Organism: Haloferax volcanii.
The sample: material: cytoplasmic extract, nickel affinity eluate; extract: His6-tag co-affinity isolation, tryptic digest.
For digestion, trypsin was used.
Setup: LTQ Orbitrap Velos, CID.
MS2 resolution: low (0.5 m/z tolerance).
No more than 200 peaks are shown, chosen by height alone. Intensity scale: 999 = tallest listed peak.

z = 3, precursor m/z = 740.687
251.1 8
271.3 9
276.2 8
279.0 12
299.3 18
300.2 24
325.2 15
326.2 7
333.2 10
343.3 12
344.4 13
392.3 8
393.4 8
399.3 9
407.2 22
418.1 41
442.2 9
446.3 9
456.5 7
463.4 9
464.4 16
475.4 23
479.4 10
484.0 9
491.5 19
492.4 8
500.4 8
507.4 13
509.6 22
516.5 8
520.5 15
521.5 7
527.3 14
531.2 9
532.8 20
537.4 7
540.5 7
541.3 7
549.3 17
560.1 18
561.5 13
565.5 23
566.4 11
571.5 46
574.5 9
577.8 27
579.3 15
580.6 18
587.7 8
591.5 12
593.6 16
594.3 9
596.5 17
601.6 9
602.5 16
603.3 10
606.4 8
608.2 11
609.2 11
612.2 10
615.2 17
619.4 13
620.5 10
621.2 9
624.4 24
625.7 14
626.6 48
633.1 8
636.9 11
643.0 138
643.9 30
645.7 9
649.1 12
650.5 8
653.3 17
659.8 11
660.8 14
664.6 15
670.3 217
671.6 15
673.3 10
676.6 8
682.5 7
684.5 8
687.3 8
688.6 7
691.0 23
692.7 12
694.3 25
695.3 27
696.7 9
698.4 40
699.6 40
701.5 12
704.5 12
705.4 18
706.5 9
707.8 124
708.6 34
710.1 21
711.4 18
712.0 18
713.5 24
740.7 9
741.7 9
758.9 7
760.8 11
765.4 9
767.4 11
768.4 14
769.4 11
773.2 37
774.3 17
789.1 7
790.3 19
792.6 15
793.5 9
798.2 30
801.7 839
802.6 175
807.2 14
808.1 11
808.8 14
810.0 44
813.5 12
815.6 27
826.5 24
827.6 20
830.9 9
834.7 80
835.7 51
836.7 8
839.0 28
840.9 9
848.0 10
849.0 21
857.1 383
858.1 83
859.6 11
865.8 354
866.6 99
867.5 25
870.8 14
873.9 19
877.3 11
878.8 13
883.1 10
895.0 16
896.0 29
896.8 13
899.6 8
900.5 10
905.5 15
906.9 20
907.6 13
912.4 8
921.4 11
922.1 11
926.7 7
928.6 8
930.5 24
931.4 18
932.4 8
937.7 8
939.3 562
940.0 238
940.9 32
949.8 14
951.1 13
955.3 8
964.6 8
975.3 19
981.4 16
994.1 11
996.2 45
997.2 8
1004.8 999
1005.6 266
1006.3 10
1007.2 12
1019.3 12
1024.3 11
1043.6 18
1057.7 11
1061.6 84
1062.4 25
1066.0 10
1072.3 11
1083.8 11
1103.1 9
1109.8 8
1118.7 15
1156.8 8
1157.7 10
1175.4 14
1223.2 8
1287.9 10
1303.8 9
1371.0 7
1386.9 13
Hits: {"VLMFQGMEGYDDIRPGYTK": "very strong"}
Elemental formula: C99H150N24O30S2; Calculated mass: 2219.0391 Da; Order taken from the database: V1-L2, M7-E8, G9-Y10, I13-R14, P15-K19
Fragment assignments: {"475.4": "y8++", "532.8": "y9++", "565.5": "y5", "566.4": "y5 isotope", "643.0": "y11++", "670.3": "y17+++", "698.4": "y12-H2O++", "707.8": "y12++ or y18+++", "773.2": "y13++", "801.7": "y14++", "834.7": "y7", "835.7": "y7 isotope", "865.8": "y15++", "939.3": "y16++", "1004.8": "y17++"}